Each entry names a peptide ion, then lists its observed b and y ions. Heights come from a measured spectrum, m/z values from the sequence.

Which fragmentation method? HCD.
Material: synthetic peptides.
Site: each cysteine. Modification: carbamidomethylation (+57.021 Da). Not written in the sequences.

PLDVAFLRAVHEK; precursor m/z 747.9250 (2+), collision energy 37
147.1128=0.223 [y1+];
211.1441=0.296 [b2+];
276.1554=0.179 [y2+];
326.1711=1.000 [b3+];
413.2143=0.209 [y3+];
425.2395=0.106 [b4+];
456.7687=0.052 [b8++];
492.2873=0.041 [b9++];
496.2766=0.071 [b5+];
512.2827=0.042 [y4+];
585.3431=0.065 [y10++];
610.3510=0.080 [b11++];
642.8566=0.082 [y11++];
699.3986=0.102 [y12++];
739.4210=0.171 [y6+];
852.5050=0.106 [y7+];
912.5302=0.045 [b8+];
983.5673=0.108 [b9+];
999.5734=0.232 [y8+];
1070.6106=0.432 [y9+];
1082.6357=0.178 [b10+];
1169.6790=0.265 [y10+];
1219.6946=0.108 [b11+];
1284.7059=0.395 [y11+];
1348.7372=0.043 [b12+];
1397.7899=0.154 [y12+]

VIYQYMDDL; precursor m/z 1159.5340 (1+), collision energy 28
213.1598=0.821 [b2+];
362.1558=0.175 [y3+];
376.2231=0.446 [b3+];
493.1963=0.233 [y4+];
504.2816=0.996 [b4+];
656.2596=0.706 [y5+];
667.3450=1.000 [b5+];
784.3182=0.178 [y6+];
798.3855=0.216 [b6+];
913.4124=0.146 [b7+];
947.3815=0.171 [y7+];
1028.4393=0.250 [b8+]

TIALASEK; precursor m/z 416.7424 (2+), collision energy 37
147.1128=0.632 [y1+];
215.1390=0.443 [b2+];
276.1554=0.292 [y2+];
286.1761=0.053 [b3+];
363.1874=0.703 [y3+];
434.2245=0.490 [y4+];
547.3086=0.208 [y5+];
618.3457=1.000 [y6+]

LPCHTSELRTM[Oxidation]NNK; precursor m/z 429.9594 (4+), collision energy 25
131.0815=0.002 [y2++];
147.1128=0.018 [y1+];
211.1441=0.007 [b2+];
254.6205=0.006 [b4++];
261.1557=0.004 [y2+];
305.1443=0.005 [b5++];
348.6603=0.003 [b6++];
375.1987=0.002 [y3+];
403.8679=0.006 [y10+++];
413.1816=0.003 [b7++];
446.7371=0.076 [y7++];
449.5542=0.021 [y11+++];
502.8978=0.117 [y12+++];
508.2337=0.026 [b4+];
511.2584=0.024 [y8++];
524.2415=0.014 [b13+++];
535.2487=1.000 [y13+++];
554.7744=0.055 [y9++];
605.2982=0.063 [y10++];
609.2814=0.002 [b5+];
623.2817=0.002 [y5+];
671.8157=0.002 [b11++];
673.8277=0.129 [y11++];
696.3134=0.002 [b6+];
753.8430=0.051 [y12++];
825.3560=0.002 [b7+];
1021.5095=0.002 [y8+];
1108.5415=0.002 [y9+];
1209.5892=0.002 [y10+]

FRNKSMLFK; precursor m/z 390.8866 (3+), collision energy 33
147.1128=1.000 [y1+];
204.1363=0.027 [y3++];
294.1812=0.579 [y2+];
304.1768=0.117 [b2+];
317.1770=0.136 [b5++];
407.2653=0.138 [y3+];
418.2197=0.122 [b3+];
512.2921=0.039 [y8++];
538.3058=0.084 [y4+];
546.3147=0.198 [b4+];
625.3378=0.060 [y5+];
633.3467=0.094 [b5+];
764.3872=0.045 [b6+]

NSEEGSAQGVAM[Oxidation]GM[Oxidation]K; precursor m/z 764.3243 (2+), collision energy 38
147.1128=0.222 [y1+];
202.0822=1.000 [b2+];
294.1482=0.148 [y2+];
331.1248=0.594 [b3+];
351.1697=0.473 [y3+];
427.1989=0.060 [y8++];
460.1674=0.081 [b4+];
498.2051=0.326 [y4+];
569.2422=0.503 [y5+];
668.3106=0.079 [y6+];
725.3320=0.489 [y7+];
853.3906=0.130 [y8+];
924.4277=0.326 [y9+];
1011.4598=0.143 [y10+];
1068.4812=0.224 [y11+];
1197.5238=0.103 [y12+]